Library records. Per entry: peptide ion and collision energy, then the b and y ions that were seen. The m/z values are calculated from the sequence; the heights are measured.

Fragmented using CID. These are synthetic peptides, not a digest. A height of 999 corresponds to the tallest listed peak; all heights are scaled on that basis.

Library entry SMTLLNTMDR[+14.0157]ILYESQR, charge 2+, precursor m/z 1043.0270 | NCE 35
> 303.178; 30 y_2
> 320.127; 30 b_3
> 390.210; 330 y_3
> 433.212; 90 b_4
> 519.252; 140 y_4
> 539.804; 999 y_8^2+
> 546.296; 60 b_5
> 597.317; 30 y_9^2+
> 645.831; 30 b_11^2+
> 660.339; 50 b_6
> 662.838; 80 y_10^2+
> 682.315; 280 y_5
> 713.361; 40 y_11^2+
> 761.386; 100 b_7
> 770.383; 100 y_12^2+
> 783.905; 80 b_13^2+
> 795.400; 380 y_6
> 826.925; 80 y_13^2+
> 848.426; 10 b_14^2+
> 883.467; 110 y_14^2+
> 891.942; 50 b_15^2+
> 892.427; 30 b_8
> 908.484; 739 y_7
> 933.991; 100 y_15^2+
> 955.971; 60 b_16^2+
> 999.511; 180 y_16^2+
> 1007.454; 190 b_9
> 1078.600; 909 y_8
> 1177.570; 210 b_10
> 1290.654; 150 b_11
> 1403.739; 320 b_12
> 1539.758; 30 y_12
> 1566.802; 270 b_13
> 1652.842; 30 y_13
> 1695.844; 729 b_14
> 1782.876; 100 b_15
> 1910.935; 120 b_16

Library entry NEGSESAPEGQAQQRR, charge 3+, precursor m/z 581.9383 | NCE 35
> 244.093; 70 b_2
> 301.114; 10 b_3
> 388.146; 20 b_4
> 422.231; 10 y_7^2+
> 517.189; 20 b_5
> 535.279; 130 y_9^2+
> 570.797; 120 y_10^2+
> 614.313; 150 y_11^2+
> 678.834; 130 y_12^2+
> 722.350; 120 y_13^2+
> 750.861; 999 y_14^2+
> 815.382; 20 y_15^2+

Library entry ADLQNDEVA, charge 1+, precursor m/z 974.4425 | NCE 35
> 542.257; 20 b_5
> 547.236; 10 y_5
> 657.284; 60 b_6
> 675.294; 20 y_6
> 786.326; 210 b_7
> 788.378; 40 y_7
> 885.395; 999 b_8

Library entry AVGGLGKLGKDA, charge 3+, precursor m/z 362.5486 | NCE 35
> 171.113; 80 b_2
> 344.703; 10 y_7^2+
> 458.267; 999 y_10^2+
> 507.801; 30 y_11^2+

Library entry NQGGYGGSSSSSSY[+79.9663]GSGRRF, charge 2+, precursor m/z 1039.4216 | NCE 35
> 322.187; 50 y_2
> 478.288; 10 y_3
> 520.215; 100 b_5
> 535.310; 20 y_4
> 577.237; 40 b_6
> 592.248; 60 y_10^2+
> 622.342; 90 y_5
> 634.258; 70 b_7
> 635.764; 50 y_11^2+
> 679.363; 150 y_6
> 721.290; 110 b_8
> 722.796; 20 y_13^2+
> 751.307; 20 y_14^2+
> 779.818; 170 y_15^2+
> 808.322; 20 b_9
> 861.349; 230 y_16^2+
> 878.832; 40 b_18^2+
> 889.860; 230 y_17^2+
> 895.354; 20 b_10
> 918.371; 999 y_18^2+
> 922.393; 110 y_7
> 956.882; 559 b_19^2+
> 982.386; 330 b_11
> 1009.425; 190 y_8
> 1096.457; 150 y_9
> 1156.450; 30 b_13
> 1183.489; 230 y_10
> 1270.521; 170 y_11
> 1357.553; 220 y_12
> 1399.480; 30 b_14
> 1444.585; 80 y_13
> 1456.501; 20 b_15
> 1501.607; 80 y_14
> 1558.628; 270 y_15
> 1756.656; 30 b_18
> 1778.713; 20 y_17
> 1835.734; 170 y_18

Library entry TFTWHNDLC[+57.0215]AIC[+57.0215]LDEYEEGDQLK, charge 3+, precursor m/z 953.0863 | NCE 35
> 345.177; 30 y_6^2+
> 388.255; 90 y_3
> 451.693; 10 b_7^2+
> 503.282; 290 y_4
> 508.235; 10 b_8^2+
> 555.751; 20 y_9^2+
> 560.304; 539 y_5
> 588.251; 20 b_9^2+
> 613.265; 20 y_10^2+
> 623.769; 410 b_10^2+
> 669.807; 140 y_11^2+
> 673.309; 40 b_5
> 680.311; 280 b_11^2+
> 689.346; 669 y_6
> 749.822; 300 y_12^2+
> 760.326; 410 b_12^2+
> 787.352; 30 b_6
> 806.364; 170 y_13^2+
> 816.869; 340 b_13^2+
> 818.389; 809 y_7
> 841.883; 70 y_14^2+
> 874.382; 410 b_14^2+
> 902.379; 70 b_7
> 921.898; 280 y_15^2+
> 938.903; 599 b_15^2+
> 978.440; 50 y_16^2+
> 981.452; 839 y_8
> 1015.463; 240 b_8
> 1020.435; 420 b_16^2+
> 1035.953; 10 y_17^2+
> 1084.956; 679 b_17^2+
> 1092.975; 120 y_18^2+
> 1110.495; 350 y_9
> 1149.478; 779 b_18^2+
> 1161.504; 20 y_19^2+
> 1175.494; 170 b_9
> 1177.988; 240 b_19^2+
> 1225.522; 959 y_10
> 1235.502; 529 b_20^2+
> 1246.531; 300 b_10
> 1254.544; 50 y_20^2+
> 1299.531; 539 b_21^2+
> 1305.068; 140 y_21^2+
> 1338.606; 400 y_11
> 1356.073; 999 b_22^2+
> 1359.615; 799 b_11
> 1378.602; 20 y_22^2+
> 1498.637; 729 y_12
> 1519.646; 80 b_12
> 1611.721; 60 y_13
> 1632.730; 30 b_13
> 1747.757; 20 b_14

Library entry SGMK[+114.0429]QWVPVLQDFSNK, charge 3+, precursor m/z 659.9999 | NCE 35
> 261.156; 20 y_2
> 276.101; 20 b_3
> 348.188; 30 y_3
> 369.674; 20 y_6^2+
> 416.692; 40 b_6^2+
> 426.217; 40 y_7^2+
> 466.226; 450 b_7^2+
> 495.256; 60 y_4
> 514.753; 50 b_8^2+
> 518.239; 30 b_4
> 524.277; 999 y_9^2+
> 564.287; 70 b_9^2+
> 573.811; 90 y_10^2+
> 610.283; 110 y_5
> 620.829; 130 b_10^2+
> 646.298; 90 b_5
> 684.858; 30 b_11^2+
> 730.880; 40 y_12^2+
> 738.342; 140 y_6
> 742.372; 40 b_12^2+
> 815.906; 40 b_13^2+
> 832.377; 100 b_6
> 851.426; 150 y_7
> 851.949; 70 y_13^2+
> 859.422; 50 b_14^2+
> 916.443; 30 b_15^2+
> 917.469; 40 y_14^2+
> 931.445; 470 b_7
> 945.980; 10 y_15^2+
> 950.494; 20 y_8
> 1047.547; 619 y_9
> 1127.567; 10 b_9

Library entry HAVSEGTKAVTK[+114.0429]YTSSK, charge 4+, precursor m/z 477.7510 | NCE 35
> 147.113; 20 y_1
> 209.103; 100 b_2
> 234.145; 70 y_2
> 262.627; 10 b_5^2+
> 270.808; 10 b_8^3+
> 291.138; 10 b_6^2+
> 293.148; 40 y_5^2+
> 308.172; 80 b_3
> 321.177; 290 y_3
> 327.510; 10 b_10^3+
> 341.661; 10 b_7^2+
> 361.193; 30 b_11^3+
> 366.865; 10 y_9^3+
> 395.204; 60 b_4
> 405.709; 50 b_8^2+
> 409.563; 40 y_10^3+
> 414.217; 180 y_6^2+
> 422.225; 809 y_4
> 441.227; 120 b_9^2+
> 441.905; 320 b_12^3+
> 443.245; 80 y_11^3+
> 462.253; 360 y_12^3+
> 464.740; 280 y_7^2+
> 490.762; 659 b_10^2+
> 496.260; 190 b_13^3+
> 505.267; 30 y_13^3+
> 514.275; 50 y_8^2+
> 524.246; 350 b_5
> 529.942; 160 b_14^3+
> 534.277; 30 y_14^3+
> 541.285; 440 b_11^2+
> 549.793; 509 y_9^2+
> 558.953; 40 b_15^3+
> 567.300; 190 y_15^3+
> 581.268; 60 b_6
> 585.288; 999 y_5
> 587.964; 50 b_16^3+
> 590.979; 30 y_16^3+
> 613.841; 50 y_10^2+
> 662.354; 130 b_12^2+
> 664.364; 80 y_11^2+
> 682.315; 110 b_7
> 692.875; 90 y_12^2+
> 743.886; 30 b_13^2+
> 757.396; 20 y_13^2+
> 800.912; 40 y_14^2+
> 810.410; 30 b_8
> 827.426; 20 y_6

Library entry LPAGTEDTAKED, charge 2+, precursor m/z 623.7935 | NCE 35
> 211.144; 43 b_2
> 263.087; 32 y_2
> 282.181; 64 b_3
> 339.203; 32 b_4
> 339.651; 21 y_6^2+
> 391.182; 75 y_3
> 404.172; 43 y_7^2+
> 440.250; 43 b_5
> 454.696; 172 y_8^2+
> 462.219; 86 y_4
> 483.207; 54 y_9^2+
> 492.753; 75 b_10^2+
> 518.725; 32 y_10^2+
> 557.275; 999 b_11^2+
> 563.267; 172 y_5
> 567.251; 580 y_11^2+
> 569.293; 107 b_6
> 678.294; 75 y_6
> 684.320; 118 b_7
> 785.368; 43 b_8
> 807.337; 54 y_7
> 856.405; 161 b_9
> 908.384; 54 y_8
> 965.406; 107 y_9
> 984.500; 183 b_10
> 1036.443; 204 y_10
> 1133.496; 32 y_11

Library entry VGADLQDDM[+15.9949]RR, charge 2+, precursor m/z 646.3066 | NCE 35
> 331.220; 20 y_2
> 343.161; 40 b_4
> 354.658; 20 y_5^2+
> 418.688; 30 y_6^2+
> 456.245; 50 b_5
> 475.230; 999 y_7^2+
> 478.255; 280 y_3
> 532.743; 60 y_8^2+
> 559.251; 10 b_10^2+
> 568.262; 70 y_9^2+
> 584.304; 80 b_6
> 593.282; 220 y_4
> 596.772; 60 y_10^2+
> 699.331; 250 b_7
> 708.309; 20 y_5
> 814.358; 250 b_8
> 836.368; 10 y_6
> 949.452; 10 y_7
> 1117.494; 40 b_10
> 1135.516; 40 y_9

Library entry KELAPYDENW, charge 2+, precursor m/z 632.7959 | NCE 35
> 205.097; 50 y_1
> 258.145; 100 b_2
> 319.140; 50 y_2
> 371.229; 110 b_3
> 442.266; 999 b_4
> 448.183; 30 y_3
> 530.751; 30 b_9^2+
> 539.319; 30 b_5
> 563.210; 40 y_4
> 702.382; 80 b_6
> 726.273; 20 y_5
> 817.409; 80 b_7
> 823.326; 999 y_6
> 894.363; 150 y_7
> 946.452; 100 b_8
> 1007.447; 20 y_8
> 1060.495; 220 b_9